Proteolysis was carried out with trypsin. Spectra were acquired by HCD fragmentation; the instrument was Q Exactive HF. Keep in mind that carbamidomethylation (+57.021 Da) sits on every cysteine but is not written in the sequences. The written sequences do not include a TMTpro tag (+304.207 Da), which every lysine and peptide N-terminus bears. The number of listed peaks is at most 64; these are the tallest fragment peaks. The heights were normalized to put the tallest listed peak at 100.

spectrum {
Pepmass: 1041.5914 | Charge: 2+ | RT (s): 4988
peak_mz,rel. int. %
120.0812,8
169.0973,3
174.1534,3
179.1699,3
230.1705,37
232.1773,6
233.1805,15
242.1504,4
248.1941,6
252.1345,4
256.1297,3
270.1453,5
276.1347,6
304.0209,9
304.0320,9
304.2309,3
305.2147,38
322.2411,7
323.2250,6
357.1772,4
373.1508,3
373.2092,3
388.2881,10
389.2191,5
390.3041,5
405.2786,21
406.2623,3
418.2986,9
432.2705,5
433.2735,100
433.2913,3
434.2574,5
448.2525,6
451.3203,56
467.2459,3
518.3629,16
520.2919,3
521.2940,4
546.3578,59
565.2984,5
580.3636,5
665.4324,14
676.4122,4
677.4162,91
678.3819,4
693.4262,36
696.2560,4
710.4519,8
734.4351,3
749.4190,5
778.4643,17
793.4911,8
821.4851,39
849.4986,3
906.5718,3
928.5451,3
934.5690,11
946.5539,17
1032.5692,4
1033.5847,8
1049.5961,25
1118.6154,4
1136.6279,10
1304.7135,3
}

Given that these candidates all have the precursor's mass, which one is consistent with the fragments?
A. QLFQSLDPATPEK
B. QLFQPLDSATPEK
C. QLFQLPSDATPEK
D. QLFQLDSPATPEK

D. Totals of matched b and y ions: 12 for A, 10 for B, 11 for C and 15 for D.

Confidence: high, 99%
Peaks accounted for:
433.2735 → b1
677.4162 → y3
546.3578 → b2
451.3203 → y1
821.4851 → b4
305.2147 → whole tag
693.4262 → b3
1049.5961 → b6
405.2786 → a1
778.4643 → y4
946.5539 → y6
518.3629 → a2
665.4324 → a3
934.5690 → b5
1136.6279 → b7
120.0812 → imm. F
1033.5847 → y7
793.4911 → a4
276.1347 → internal FQ
580.3636 → y2
389.2191 → internal LFQ
270.1453 → internal PAT
242.1504 → internal QL
252.1345 → internal PAT-H2O
1118.6154 → b7-H2O
357.1772 → internal QLD
906.5718 → a5
928.5451 → y6-H2O
849.4986 → y5
1304.7135 → b9
256.1297 → internal SPA
169.0973 → internal PA